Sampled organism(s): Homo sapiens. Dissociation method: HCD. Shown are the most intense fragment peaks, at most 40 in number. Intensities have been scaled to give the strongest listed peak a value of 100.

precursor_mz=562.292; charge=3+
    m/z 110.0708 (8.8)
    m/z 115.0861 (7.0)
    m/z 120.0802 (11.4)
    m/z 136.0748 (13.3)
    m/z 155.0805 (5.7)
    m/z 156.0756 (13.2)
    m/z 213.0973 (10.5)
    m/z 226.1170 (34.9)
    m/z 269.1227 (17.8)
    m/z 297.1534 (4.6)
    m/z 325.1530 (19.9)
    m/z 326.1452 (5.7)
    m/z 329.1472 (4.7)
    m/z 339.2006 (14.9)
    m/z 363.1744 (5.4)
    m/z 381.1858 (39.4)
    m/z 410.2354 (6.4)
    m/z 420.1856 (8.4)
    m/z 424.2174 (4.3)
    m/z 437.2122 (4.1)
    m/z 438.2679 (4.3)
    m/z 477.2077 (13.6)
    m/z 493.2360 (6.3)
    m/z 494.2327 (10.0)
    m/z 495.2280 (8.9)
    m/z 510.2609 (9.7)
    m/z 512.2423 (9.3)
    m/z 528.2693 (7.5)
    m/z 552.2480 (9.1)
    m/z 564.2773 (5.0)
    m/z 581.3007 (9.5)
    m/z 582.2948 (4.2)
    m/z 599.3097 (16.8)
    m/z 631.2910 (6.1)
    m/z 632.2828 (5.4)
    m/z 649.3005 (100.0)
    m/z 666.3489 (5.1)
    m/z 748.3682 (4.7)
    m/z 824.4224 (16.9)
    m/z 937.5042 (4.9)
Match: ASQGALAPQLVPGNPAGH
Posterior probability: 99%
Chemical formula: C73H117N23O23
Calculated mass: 1683.8693 Da
Intensity explained: 79%
Backbone bonds with an ion: 10 of 17
Taxon: Homo sapiens
Observed mass: 1683.854 Da
Order not fixed by the main ion series: A1-L6, P8-Q9, P15-A16
Matched peaks: 156.0756 = y1+, 213.0973 = y2+, 381.1858 = y4+, 495.2280 = y5+, 552.2480 = y6+, 649.3005 = y7+, 325.1530 = y7++, 748.3682 = y8+, 528.2693 = b6+, 599.3097 = b7+, 824.4224 = b9+, 937.5042 = b10+, 363.1744 = y4-H2O+, 269.1227 = b3-H2O+, 326.1452 = b4-H2O+, 510.2609 = b6-H2O+, 581.3007 = b7-H2O+, 155.0805 = PG internal, 226.1170 = PQ internal, 297.1534 = APQ internal, 339.2006 = PQL internal, 410.2354 = LAPQ internal, 437.2122 = PGNPA internal, 438.2679 = PQLV internal, 494.2327 = PGNPAG internal, 110.0708 = immonium H